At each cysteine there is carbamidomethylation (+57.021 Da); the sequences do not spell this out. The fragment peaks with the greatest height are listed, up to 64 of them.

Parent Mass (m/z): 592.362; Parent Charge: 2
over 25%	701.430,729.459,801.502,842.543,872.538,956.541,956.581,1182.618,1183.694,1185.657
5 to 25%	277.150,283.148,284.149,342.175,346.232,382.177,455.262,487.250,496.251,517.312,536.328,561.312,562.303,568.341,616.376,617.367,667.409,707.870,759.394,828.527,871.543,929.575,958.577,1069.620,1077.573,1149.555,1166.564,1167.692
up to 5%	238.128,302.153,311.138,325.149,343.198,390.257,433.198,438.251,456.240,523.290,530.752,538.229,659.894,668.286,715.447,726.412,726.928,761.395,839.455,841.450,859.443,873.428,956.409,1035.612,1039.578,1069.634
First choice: NINLIVQK(+86.04)R [strong, 90%]
Modifications: hydroxyisobutyrylation on K8; Formula: C52H94N16O15; Theoretical neutral mass: 1182.7085 Da; Bond coverage: 5 of 8; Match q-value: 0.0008; Precursor neutral mass: 1182.709 Da
Matched peaks:
* 325.15 = b3-NH3
* 342.18 = b3
* 455.26 = b4
* 517.31 = y3
* 568.34 = b5
* 616.38 = y4
* 667.41 = b6
* 729.46 = y5
* 842.54 = y6
* 956.58 = y7

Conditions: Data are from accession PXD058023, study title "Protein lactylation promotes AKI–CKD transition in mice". Organism of origin: Mus musculus. Digest: trypsin. Which instrument? timsTOF Pro. Where isotope peaks gave a fragment's charge, it was converted to its singly charged m/z.